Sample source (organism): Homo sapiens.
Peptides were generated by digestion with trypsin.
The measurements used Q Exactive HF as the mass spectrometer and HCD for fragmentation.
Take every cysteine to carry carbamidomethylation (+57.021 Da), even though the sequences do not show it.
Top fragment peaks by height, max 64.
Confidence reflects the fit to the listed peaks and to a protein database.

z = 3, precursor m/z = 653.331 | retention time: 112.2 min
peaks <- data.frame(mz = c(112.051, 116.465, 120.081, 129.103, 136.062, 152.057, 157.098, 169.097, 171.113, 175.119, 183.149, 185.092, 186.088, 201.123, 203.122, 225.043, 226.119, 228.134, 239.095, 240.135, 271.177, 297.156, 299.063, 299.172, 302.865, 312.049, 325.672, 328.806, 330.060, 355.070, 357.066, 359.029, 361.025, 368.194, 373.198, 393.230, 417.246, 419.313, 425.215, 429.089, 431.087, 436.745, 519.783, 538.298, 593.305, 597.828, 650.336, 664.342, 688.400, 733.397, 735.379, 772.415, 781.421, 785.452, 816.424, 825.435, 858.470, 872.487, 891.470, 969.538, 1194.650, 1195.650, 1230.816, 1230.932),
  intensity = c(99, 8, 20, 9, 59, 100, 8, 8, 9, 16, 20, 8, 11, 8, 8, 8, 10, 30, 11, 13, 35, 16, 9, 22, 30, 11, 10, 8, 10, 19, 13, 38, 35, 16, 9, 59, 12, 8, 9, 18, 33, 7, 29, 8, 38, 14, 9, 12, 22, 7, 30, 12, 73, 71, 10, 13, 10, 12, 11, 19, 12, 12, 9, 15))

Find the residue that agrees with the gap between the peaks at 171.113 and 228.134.
The match is glycine (G): gap 57.021, residue mass 57.021.

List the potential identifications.
LGGAPAAQGVS[Phospho]PSPSAILER
Probability correct: 99%
Competing matches: n/a

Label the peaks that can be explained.
171.113 (b2+), 175.119 (y1+), 186.088 (internal GGA), 226.119 (internal GAP), 228.134 (b3+), 240.135 (internal APA), 271.177 (a4+), 297.156 (internal GAPA), 299.172 (b4+), 368.194 (internal PAAQ), 393.230 (y7++), 417.246 (y3+), 425.215 (internal PAAQG), 436.745 (y8++), 519.783 (y10-H3PO4++), 538.298 (b7+), 597.828 (y12-H3PO4++), 688.400 (y6+), 781.421 (y16-H3PO4++), 785.452 (y7+), 872.487 (y8+), 891.470 (b11-H3PO4+), 969.538 (y9+), 1194.650 (y12-H3PO4+), 1195.650 (y12-H3PO4+ isotope)

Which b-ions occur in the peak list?
b2, b3, b4 and b7.

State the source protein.
SRC kinase signaling inhibitor 1 (SRCIN1, Q9C0H9), residues 352 to 371.

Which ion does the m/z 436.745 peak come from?
The ion at m/z 436.745 is y8++, corresponding to the last 8 residues (SPSAILER), charge 2+.

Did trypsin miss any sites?
Zero.